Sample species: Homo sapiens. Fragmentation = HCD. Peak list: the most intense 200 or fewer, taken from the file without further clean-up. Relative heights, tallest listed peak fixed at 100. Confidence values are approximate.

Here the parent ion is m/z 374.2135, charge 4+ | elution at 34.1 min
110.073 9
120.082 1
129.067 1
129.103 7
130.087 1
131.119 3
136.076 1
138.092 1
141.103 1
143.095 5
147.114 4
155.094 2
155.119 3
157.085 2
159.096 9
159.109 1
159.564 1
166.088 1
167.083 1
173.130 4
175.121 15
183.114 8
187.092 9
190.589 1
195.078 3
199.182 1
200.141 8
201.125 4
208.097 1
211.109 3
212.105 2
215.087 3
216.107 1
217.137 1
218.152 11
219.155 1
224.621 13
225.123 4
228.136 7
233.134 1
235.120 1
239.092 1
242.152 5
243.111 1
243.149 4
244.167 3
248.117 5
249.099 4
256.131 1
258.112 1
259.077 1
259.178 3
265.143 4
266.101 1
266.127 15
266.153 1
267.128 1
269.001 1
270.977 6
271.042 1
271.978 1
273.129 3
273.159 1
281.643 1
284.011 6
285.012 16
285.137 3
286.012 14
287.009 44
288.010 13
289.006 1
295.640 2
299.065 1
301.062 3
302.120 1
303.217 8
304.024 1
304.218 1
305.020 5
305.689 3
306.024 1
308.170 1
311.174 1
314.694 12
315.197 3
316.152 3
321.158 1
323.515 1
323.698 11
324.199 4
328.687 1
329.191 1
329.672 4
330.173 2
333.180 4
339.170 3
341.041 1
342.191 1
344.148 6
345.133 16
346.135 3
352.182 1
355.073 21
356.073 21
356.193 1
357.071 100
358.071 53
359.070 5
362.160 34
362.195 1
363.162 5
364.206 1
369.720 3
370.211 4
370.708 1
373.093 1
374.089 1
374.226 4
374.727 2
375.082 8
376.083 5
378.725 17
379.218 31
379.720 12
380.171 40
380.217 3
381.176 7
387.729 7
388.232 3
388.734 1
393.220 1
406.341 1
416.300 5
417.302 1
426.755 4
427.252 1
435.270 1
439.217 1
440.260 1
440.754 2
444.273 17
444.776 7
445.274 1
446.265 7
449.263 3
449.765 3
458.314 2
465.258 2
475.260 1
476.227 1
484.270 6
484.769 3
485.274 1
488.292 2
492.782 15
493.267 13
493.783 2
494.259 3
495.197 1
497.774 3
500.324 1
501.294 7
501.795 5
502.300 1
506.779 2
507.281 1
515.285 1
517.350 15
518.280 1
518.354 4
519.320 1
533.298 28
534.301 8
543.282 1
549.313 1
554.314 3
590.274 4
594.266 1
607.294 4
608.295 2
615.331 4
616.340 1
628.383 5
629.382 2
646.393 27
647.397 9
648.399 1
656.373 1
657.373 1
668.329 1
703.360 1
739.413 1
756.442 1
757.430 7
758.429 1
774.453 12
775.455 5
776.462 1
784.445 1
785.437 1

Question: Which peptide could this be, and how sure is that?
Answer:
1. HQNLNLQETLKR (0.99)

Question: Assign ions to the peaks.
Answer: 380.171 b3, 362.160 b3-H2O, 379.218 y6-NH3^2, 646.393 y5, 444.273 y7^2, 378.725 y6-H2O^2, 517.350 y4, 175.121 y1, 492.782 y8-NH3^2, 266.127 b2, 774.453 y6, 314.694 y5-H2O^2, 379.720 y6-NH3^2 M+1, 323.698 y5^2, 647.397 y5 M+1, 110.073 imm. H, 200.141 y3-NH3^2, 303.217 y2, 501.294 y8^2, 228.136 int. NL, 381.176 b3 M+1, 444.776 y7^2 M+1, 387.729 y6^2, 757.430 y6-NH3, 363.162 b3-H2O M+1, 628.383 y5-H2O, 248.117 b2-H2O, 416.300 y3, 501.795 y8^2 M+1, 242.152 int. LQ, 775.455 y6 M+1, 607.294 b5, 249.099 b2-NH3, 324.199 y5^2 M+1, 590.274 b5-NH3, 518.354 y4 M+1, 315.197 y5-H2O^2 M+1, 259.178 y4^2, 388.232 y6^2 M+1, 608.295 b5 M+1, 295.640 b5-NH3^2, 629.382 y5-H2O M+1, 445.274 y7^2 M+2, 648.399 y5 M+2, 756.442 y6-H2O, 258.112 int. QE, 267.128 b2 M+1, 758.429 y6-NH3 M+1, 388.734 y6^2 M+2, 703.360 b6-NH3, 435.270 y7-H2O^2, 243.111 int. QN, 500.324 y4-NH3, 776.462 y6 M+2, 502.300 y8^2 M+2, 356.193 int. QNL, 417.302 y3 M+1, 304.218 y2 M+1, 476.227 b4-NH3, 190.589 b3^2

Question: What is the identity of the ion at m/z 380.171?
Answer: Ion b3 is the peak at m/z 380.171: the first 3 residues (HQN), charge 1+.